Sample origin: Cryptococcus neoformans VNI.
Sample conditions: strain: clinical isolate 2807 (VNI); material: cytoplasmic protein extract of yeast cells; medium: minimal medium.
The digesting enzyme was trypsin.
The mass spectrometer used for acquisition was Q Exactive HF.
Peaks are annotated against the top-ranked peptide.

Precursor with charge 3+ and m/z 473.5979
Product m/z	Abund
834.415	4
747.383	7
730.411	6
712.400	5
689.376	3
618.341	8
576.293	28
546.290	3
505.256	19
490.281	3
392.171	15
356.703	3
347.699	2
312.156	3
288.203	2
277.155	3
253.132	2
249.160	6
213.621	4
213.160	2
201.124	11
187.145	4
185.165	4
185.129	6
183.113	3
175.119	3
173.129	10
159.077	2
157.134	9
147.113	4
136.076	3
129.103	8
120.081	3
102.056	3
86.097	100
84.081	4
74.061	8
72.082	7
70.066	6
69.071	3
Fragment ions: 175.119 = y(1) +R; 392.171 = y(3) +C(+57.02)G; 505.256 = y(4) +I; 253.132 = y(4)^2; 576.293 = y(5) +A; 689.376 = y(6) +I; 185.129 = b(2) +AI; 730.411 = b(8); 712.400 = b(8)-H2O; 356.703 = b(8)-H2O^2; 157.134 = a(2); 159.077 = internal SA; 74.061 = immonium T; 84.081 = immonium K-NH3; 86.097 = immonium L/I
Peptide matches:
#1 AIKGSATTIAIC(+57.02)GR - fairly confident, 90%
Modified residues: carbamidomethylation on C12
Chemical formula: C59H107N19O19S
Theoretical neutral mass: 1417.7711 Da
Precursor error: +0.5 ppm
Matched intensity: 65%
From protein: 40S ribosomal protein S21 (CNAG_01300, J9VK51)
Order not fixed by the main ion series: A1-I2, K3-T8, C12-G13